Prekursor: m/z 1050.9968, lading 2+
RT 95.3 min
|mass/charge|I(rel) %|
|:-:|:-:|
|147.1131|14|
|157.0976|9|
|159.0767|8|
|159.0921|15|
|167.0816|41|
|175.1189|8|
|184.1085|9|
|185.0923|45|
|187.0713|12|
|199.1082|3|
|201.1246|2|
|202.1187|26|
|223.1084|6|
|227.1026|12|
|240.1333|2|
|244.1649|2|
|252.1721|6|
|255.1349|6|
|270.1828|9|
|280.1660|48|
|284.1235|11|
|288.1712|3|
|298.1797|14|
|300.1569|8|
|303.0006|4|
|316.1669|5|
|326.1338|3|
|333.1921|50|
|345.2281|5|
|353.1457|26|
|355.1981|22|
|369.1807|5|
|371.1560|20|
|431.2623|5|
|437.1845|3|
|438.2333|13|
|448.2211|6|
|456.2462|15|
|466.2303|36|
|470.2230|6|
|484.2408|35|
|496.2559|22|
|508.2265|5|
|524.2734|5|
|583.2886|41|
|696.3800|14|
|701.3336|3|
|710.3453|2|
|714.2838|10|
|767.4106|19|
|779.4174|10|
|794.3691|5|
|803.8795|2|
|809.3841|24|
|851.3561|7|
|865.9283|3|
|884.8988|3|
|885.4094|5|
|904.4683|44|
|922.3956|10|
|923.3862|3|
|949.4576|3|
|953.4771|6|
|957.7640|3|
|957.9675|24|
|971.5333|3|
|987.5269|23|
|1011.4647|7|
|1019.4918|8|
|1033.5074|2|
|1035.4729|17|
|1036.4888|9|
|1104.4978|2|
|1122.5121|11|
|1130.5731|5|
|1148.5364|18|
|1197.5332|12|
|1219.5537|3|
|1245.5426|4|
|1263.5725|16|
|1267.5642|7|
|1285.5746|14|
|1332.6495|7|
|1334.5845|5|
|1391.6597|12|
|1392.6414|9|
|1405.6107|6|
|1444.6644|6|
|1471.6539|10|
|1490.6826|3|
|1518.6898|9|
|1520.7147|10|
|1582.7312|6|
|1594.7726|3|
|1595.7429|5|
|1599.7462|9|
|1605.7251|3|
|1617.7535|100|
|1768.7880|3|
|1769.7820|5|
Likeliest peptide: GEPSLPEKDEDHALSYWK
Confidence in the match: high
Molecular formula: C94H137N23O32
Precursor error: -0.5 ppm
Matched intensity: 67%
Cleavages seen: 16 of 17
Protein match: Tyrosine-protein phosphatase non-receptor type 1 (PTPN1, P18031)
Protein positions: 390-407
Taxon: Homo sapiens
Neutral mass: 2099.979 Da
Order taken from the database: G1-E2
Ion assignments: y1 at 147.1131, y2 at 333.1921, y3 at 496.2559, y4 at 583.2886, y5 at 696.3800, y6 at 767.4106, y7 at 904.4683, y8 at 1019.4918, y9 at 1148.5364, y10 at 1263.5725, y11 at 1391.6597, y12 at 1520.7147, y13 at 1617.7535, y13++ at 809.3841, y14++ at 865.9283, y16++ at 957.9675, b2 at 187.0713, b3 at 284.1235, b4 at 371.1560, b5 at 484.2408, b7 at 710.3453, b11 at 1197.5332, b12 at 1334.5845, b13 at 1405.6107, b14 at 1518.6898, b15 at 1605.7251, b16 at 1768.7880, b16++ at 884.8988, y2-NH3 at 316.1669, y10-H2O at 1245.5426, y13-H2O at 1599.7462, y16-NH3++ at 949.4576, b4-H2O at 353.1457, b5-H2O at 466.2303, b15-H2O++ at 794.3691, a2 at 159.0767, a5 at 456.2462, int. PS-CO at 157.0976, int. PS-H2O at 167.0816, int. PS at 185.0923, int. EP-CO at 199.1082, int. SL at 201.1246, int. EP at 227.1026, int. PEK at 355.1981, int. SYW at 437.1845, int. PEKD at 470.2230, int. PSLPE at 524.2734, imm W at 159.0921, b16 M+1 at 1769.7820

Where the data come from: The sample was taken from Homo sapiens. Conditions of this sample: material: cell line; strain: OVCAR5. Protease: trypsin. Tandem mass spectra were obtained by HCD.